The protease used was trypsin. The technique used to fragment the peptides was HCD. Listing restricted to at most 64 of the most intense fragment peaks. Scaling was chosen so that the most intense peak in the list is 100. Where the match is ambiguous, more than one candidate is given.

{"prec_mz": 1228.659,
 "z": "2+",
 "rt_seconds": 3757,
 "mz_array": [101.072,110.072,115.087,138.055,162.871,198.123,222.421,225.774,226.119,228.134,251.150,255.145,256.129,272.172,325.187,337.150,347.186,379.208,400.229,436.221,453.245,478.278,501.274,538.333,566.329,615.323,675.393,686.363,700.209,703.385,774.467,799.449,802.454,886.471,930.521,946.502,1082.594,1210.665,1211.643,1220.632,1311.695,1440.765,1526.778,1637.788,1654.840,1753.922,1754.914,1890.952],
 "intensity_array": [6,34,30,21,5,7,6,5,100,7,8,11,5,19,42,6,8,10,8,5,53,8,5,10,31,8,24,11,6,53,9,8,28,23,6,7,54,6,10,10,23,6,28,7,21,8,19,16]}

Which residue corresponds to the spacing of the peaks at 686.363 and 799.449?
The observed gap, 113.086, agrees with the residue mass of leucine or isoleucine (L/I), 113.084.

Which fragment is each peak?
272.17 = y_2 | 400.23 = y_3 | 501.27 = y_4 | 615.32 = y_5 | 686.36 = y_6 | 799.45 = y_7 | 886.47 = y_8 | 1082.59 = y_10 | 1210.67 = y_11 | 1311.70 = y_12 | 1526.78 = y_14 | 1654.84 = y_15 | 1753.92 = y_16 | 1890.95 = y_17 | 226.12 = b_2 | 325.19 = b_3 | 453.25 = b_4 | 566.33 = b_5 | 703.39 = b_6 | 802.45 = b_7 | 930.52 = b_8 | 255.15 = y_2-NH3 | 436.22 = b_4-NH3 | 198.12 = a_2 | 538.33 = a_5 | 675.39 = a_6 | 228.13 = int(QV) | 251.15 = int(LH) | 379.21 = int(QLH) | 478.28 = int(VQLH) | 101.07 = imm(Q) | 110.07 = imm(H)

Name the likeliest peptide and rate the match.
  PQVQLHVQSQTQPVSLANTQPR (confidence 99%)

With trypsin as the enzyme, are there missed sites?
None present.

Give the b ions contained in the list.
b2, b3, b4, b5, b6, b7 and b8.

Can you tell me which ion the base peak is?
m/z: 226.119 | Ion: b_2 | Description: the first 2 residues (PQ), charge 1+